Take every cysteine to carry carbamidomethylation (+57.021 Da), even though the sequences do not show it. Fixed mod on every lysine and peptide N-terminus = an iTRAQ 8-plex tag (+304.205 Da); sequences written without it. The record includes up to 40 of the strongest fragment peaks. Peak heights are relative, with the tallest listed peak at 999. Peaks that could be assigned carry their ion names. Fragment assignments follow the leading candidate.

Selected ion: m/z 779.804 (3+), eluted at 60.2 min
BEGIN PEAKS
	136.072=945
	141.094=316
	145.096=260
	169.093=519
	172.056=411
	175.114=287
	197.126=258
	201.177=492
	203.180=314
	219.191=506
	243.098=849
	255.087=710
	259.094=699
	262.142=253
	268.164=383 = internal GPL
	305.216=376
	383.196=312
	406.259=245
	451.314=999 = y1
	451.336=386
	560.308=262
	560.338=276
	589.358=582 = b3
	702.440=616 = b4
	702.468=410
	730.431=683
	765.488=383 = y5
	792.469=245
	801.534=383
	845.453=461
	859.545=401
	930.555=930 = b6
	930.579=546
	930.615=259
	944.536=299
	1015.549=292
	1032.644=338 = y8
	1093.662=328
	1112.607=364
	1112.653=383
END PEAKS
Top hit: VANLVEYLVGPLGSGLK
P(correct): 0.90
Modifications: only the fixed ones; Elemental formula: C94[13C]14H181N25[15N]2O29; Intensity explained: 24%; Observed mass: 2336.390 Da

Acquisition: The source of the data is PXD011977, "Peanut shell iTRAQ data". Origin (species): Arachis hypogaea. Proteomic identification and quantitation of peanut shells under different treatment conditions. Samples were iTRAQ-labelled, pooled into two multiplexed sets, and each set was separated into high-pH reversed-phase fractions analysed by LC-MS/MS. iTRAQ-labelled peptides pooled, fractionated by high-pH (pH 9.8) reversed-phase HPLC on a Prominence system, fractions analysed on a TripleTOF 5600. Sample conditions: run type: fraction series; material: shell; extract: high-pH reversed-phase peptide fraction; itraq channels: mixed treatment conditions. Protease used: trypsin. The instrument was TripleTOF 5600.